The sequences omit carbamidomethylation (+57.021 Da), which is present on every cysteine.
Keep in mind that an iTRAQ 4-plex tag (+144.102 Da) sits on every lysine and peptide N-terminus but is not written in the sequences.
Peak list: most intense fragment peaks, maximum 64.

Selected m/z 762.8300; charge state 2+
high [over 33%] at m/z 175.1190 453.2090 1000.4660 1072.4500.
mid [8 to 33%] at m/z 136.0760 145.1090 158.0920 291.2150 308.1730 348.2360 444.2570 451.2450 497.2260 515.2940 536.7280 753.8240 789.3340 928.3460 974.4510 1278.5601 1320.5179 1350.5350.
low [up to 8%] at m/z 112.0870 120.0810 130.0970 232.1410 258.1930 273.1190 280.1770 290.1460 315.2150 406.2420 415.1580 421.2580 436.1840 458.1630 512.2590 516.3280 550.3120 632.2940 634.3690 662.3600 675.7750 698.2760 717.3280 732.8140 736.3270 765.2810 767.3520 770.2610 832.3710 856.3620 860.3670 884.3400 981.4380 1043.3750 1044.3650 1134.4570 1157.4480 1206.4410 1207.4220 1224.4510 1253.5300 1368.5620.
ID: YICGEAPDYDR with a sodium ion in place of a proton (+21.982 Da) (unlocalised)
Probability correct: 90%
Organism: Mus musculus
Explained peaks: imm. R-NH3 at 112.0870 | imm. Y at 136.0760 | cleaved tag at 145.1090 | y1-NH3 at 158.0920 | y1 at 175.1190 | y2-NH3 at 273.1190 | a1 at 280.1770 | y2 at 290.1460 | b1 at 308.1730 | b2 at 421.2580 | y3-NH3 at 436.1840 | y3 at 453.2090 | y6 at 736.3270 | precursor-H2O²⁺ at 753.8240 | b5 at 789.3340 | a6 at 832.3710 | b6 at 860.3670 | b8 at 1072.4500 | b10 at 1350.5350

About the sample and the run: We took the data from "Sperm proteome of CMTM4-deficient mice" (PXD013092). The biological material was derived from Mus musculus. The sample: material: sperm; itraq mix: Cmtm4 knockout and wild type. Proteolysis: trypsin. Tandem mass spectra were obtained on Q Exactive.